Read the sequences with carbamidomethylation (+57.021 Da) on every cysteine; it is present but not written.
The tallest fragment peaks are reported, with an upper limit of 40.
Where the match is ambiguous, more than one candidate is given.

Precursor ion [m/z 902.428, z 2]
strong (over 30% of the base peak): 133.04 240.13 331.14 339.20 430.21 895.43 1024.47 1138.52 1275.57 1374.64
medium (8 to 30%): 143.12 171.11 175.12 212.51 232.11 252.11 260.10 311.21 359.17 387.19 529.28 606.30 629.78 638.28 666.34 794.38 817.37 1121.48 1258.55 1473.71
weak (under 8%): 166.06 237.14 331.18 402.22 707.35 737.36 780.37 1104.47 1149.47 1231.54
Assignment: AVCVVHNETSTGCLTR
Certainty: very high, 99%
Chemical formula: C72H122N24O26S2; Calculated monoisotopic mass: 1802.8404 Da; Backbone bonds with an ion: 11 of 15; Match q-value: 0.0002; Neutral mass: 1802.841 Da
What each peak is: y1+ (175.12), y5+ (606.30), y6+ (707.35), y7+ (794.38), y8+ (895.43), y9+ (1024.47), y10+ (1138.52), y11+ (1275.57), y11++ (638.28), y12+ (1374.64), y13+ (1473.71), y13++ (737.36), y14++ (817.37), b2+ (171.11), b3+ (331.14), b4+ (430.21), b5+ (529.28), b6+ (666.34), b7+ (780.37), y10-NH3+ (1121.48), y11-NH3+ (1258.55), y11-NH3++ (629.78), a2+ (143.12), a4+ (402.22), internal VC-CO (232.11), internal HN (252.11), internal VC (260.10), internal VCV (359.17), immonium C(cam) (133.04)

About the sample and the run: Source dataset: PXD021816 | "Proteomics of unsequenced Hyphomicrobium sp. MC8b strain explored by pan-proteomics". The sample originates from Hyphomicrobium sp. MC8b. The digesting enzyme was trypsin. Instrument | Q Exactive HF.